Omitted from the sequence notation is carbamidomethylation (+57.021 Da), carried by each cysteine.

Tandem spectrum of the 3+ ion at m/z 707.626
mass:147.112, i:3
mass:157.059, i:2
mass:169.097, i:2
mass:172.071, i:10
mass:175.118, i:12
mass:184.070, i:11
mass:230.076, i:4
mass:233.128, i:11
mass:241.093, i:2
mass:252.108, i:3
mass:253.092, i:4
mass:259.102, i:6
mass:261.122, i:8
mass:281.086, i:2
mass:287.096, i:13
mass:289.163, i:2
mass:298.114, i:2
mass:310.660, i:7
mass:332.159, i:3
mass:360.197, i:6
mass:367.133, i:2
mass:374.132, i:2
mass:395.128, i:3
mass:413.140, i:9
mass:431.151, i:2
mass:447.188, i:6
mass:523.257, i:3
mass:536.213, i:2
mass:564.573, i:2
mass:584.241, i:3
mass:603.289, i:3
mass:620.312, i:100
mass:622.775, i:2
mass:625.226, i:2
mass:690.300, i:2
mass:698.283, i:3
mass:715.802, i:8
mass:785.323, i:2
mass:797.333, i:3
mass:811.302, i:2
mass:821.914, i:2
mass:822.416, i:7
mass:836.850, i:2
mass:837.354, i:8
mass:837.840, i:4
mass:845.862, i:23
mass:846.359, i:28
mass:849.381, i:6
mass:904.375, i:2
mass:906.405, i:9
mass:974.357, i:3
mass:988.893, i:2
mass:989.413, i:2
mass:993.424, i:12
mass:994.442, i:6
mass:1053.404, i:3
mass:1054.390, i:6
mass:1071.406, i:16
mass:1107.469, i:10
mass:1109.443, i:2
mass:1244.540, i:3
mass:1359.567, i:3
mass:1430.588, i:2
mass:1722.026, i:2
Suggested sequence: GSGGGDPYAN(deam)HNSGGGDPYANR
How sure: almost certain
Other candidates: -
Mods: deamidation on N10 | Chemical formula: C86H121N29O35 | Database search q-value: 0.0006 | Protein match: Uncharacterized protein (PTTT1_LOCUS5717, A0A8J9SW73) | Residues: 133-154 | Taxon: Phaeodactylum tricornutum
Explained peaks: 175.118 = y1, 289.163 = y2, 360.197 = y3, 523.257 = y4, 620.312 = y5, 310.660 = y5^2, 849.381 = y8, 906.405 = y9, 993.424 = y10, 1107.469 = y11, 1244.540 = y12, 622.775 = y12^2, 1359.567 = y13, 1430.588 = y14, 715.802 = y14^2, 797.333 = y15^2, 845.862 = y16^2, 988.893 = y20^2, 259.102 = b4, 431.151 = b6, 603.289 = y5-NH3, 836.850 = y16-H2O^2, 837.354 = y16-NH3^2, 184.070 = b3-H2O, 241.093 = b4-H2O, 298.114 = b5-H2O, 413.140 = b6-H2O, 172.071 = int. GGG, 230.076 = int. GGD, 233.128 = int. PY-CO, 252.108 = int. HN, 253.092 = int. N(deam)H, 261.122 = int. PY, 287.096 = int. GGGD, 332.159 = int. PYA, 367.133 = int. N(deam)HN, 447.188 = int. DPYA, 584.241 = int. PYAN(deam)H, 698.283 = int. PYAN(deam)HN, 846.359 = y16^2 M+1

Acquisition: Sampled organism(s): Phaeodactylum tricornutum. Sample conditions: material: cells. Proteolytic enzyme: trypsin. What were the spectra measured on? Q Exactive Plus.